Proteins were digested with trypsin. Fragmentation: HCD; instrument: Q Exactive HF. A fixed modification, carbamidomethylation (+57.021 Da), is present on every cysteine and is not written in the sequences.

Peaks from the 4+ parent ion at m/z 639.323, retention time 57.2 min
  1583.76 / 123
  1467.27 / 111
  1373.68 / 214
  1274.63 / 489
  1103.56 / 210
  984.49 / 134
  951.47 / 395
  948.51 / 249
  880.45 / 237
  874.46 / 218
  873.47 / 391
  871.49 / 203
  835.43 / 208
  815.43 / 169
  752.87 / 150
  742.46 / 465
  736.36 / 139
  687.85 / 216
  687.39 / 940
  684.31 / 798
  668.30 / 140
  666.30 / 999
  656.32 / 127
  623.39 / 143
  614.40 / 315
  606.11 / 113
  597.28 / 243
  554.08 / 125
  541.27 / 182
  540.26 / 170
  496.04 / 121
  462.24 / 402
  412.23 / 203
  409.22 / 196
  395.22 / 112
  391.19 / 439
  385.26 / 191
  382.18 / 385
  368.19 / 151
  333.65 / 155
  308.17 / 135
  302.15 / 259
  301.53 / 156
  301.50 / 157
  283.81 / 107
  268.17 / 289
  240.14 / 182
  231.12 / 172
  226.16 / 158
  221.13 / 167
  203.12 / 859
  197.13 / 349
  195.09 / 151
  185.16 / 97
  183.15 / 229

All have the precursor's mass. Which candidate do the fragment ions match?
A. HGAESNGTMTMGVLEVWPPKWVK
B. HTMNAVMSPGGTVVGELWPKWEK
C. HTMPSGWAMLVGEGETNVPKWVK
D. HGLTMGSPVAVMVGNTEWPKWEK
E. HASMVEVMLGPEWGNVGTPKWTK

D - HGLTMGSPVAVMVGNTEWPKWEK. A count of matched b and y ions gives 1 for A, 3 for B, 0 for C, 16 for D and 1 for E.

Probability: 99%
Peaks accounted for: y3 = 462.24, y5 = 687.39, y6 = 873.47, y8 = 1103.56, y10 = 1274.63, y11 = 1373.68, y12++ = 752.87, b2 = 195.09, b3 = 308.17, b4 = 409.22, b5 = 540.26, b6 = 597.28, b7 = 684.31, b8++ = 391.19, b9 = 880.45, b10 = 951.47, y7-H2O = 984.49, b7-H2O = 666.30, b7-H2O++ = 333.65, b8-H2O++ = 382.18, a7 = 656.32, internal PV = 197.13, internal VM-CO = 203.12, internal PK = 226.16, internal VM = 231.12, internal PVA = 268.17, internal AVM = 302.15